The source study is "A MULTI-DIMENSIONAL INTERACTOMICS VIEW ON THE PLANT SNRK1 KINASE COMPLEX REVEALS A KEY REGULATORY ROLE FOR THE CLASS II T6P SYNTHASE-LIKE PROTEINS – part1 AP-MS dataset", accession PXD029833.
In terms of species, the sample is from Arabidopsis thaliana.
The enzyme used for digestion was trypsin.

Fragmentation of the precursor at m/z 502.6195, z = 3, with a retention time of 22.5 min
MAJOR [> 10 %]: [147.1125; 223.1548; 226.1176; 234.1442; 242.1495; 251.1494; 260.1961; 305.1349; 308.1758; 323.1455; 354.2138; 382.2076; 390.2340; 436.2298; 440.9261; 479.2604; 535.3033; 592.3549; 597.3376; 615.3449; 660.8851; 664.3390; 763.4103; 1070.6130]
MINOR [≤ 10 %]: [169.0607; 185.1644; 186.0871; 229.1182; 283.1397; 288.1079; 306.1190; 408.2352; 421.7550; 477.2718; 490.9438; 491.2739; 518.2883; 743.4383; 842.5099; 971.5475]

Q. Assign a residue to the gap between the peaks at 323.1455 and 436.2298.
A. That is a gap of 113.0843, so it matches leucine or isoleucine (L/I) (residue mass 113.0841).

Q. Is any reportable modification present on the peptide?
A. Negative.

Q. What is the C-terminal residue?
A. The residue is lysine (K).

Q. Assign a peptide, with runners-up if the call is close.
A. GQHIVEVKPQGVSK (0.99)

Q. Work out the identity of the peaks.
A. y1 147.1125 | y2 234.1442 | y4 390.2340 | y5 518.2883 | y6 615.3449 | y6^2 308.1758 | y7 743.4383 | y8 842.5099 | y8^2 421.7550 | y9 971.5475 | y10 1070.6130 | y11^2 592.3549 | y12^2 660.8851 | y12^3 440.9261 | b2 186.0871 | b3 323.1455 | b4 436.2298 | b5 535.3033 | b6 664.3390 | b7 763.4103 | b7^2 382.2076 | y6-H2O 597.3376 | y9-H2O^2 477.2718 | b2-NH3 169.0607 | b3-H2O 305.1349 | b3-NH3 306.1190 | a4 408.2352 | internal-HI-CO 223.1548 | internal-PQ 226.1176 | internal-VE 229.1182 | internal-HI 251.1494 | internal-PQG 283.1397 | internal-KPQ 354.2138 | internal-HIVE 479.2604